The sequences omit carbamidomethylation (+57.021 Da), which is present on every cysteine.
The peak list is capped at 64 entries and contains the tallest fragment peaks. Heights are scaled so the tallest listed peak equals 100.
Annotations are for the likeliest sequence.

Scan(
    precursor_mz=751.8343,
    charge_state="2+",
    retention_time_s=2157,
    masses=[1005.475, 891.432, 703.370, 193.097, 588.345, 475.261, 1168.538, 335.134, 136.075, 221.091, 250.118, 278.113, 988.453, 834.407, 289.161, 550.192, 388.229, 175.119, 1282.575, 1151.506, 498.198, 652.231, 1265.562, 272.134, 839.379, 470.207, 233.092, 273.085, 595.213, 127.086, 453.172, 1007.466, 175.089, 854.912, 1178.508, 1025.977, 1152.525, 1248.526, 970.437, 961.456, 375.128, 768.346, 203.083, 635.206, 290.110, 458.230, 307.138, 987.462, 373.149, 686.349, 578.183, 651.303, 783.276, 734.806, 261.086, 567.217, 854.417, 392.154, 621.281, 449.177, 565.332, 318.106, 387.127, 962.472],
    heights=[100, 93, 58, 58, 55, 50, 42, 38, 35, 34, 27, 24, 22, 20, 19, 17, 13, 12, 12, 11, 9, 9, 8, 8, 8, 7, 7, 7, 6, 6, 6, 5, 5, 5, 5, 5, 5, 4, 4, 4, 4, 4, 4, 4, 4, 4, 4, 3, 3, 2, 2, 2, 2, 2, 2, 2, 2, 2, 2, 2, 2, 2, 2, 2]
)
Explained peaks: 175.12 [y(1) +R], 289.16 [y(2) +N], 388.23 [y(3) +V], 475.26 [y(4) +S], 588.35 [y(5) +L], 703.37 [y(6) +D], 834.41 [y(7) +M], 891.43 [y(8) +G], 1005.48 [y(9) +N], 1168.54 [y(10) +Y], 1282.58 [y(11) +N], 221.09 [b(2) +GY], 335.13 [b(3) +N], 498.20 [b(4) +Y], 272.13 [y(2)-17], 458.23 [y(4)-17], 686.35 [y(6)-17], 987.46 [y(9)-18], 988.45 [y(9)-17], 1151.51 [y(10)-17], 1265.56 [y(11)-17], 203.08 [b(2)-18], 318.11 [b(3)-17], 595.21 [b(5)-17], 652.23 [b(6)-17], 783.28 [b(7)-17], 193.10 [a(2)], 307.14 [a(3)], 250.12 [YN-28 internal], 278.11 [YN internal], 392.15 [NYN internal], 449.18 [NYNG internal], 136.08 [immonium Y]
Putative peptide: GYNYNGMDLSVNR [0.99]
Error: -5.3 ppm; From protein: Homeobox protein Hox-B5 (HOXB5, P09067); Organism: Homo sapiens; Residues the ladder does not order: G1-Y2

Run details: Derived from Homo sapiens. For these spectra the fragmentation method was HCD.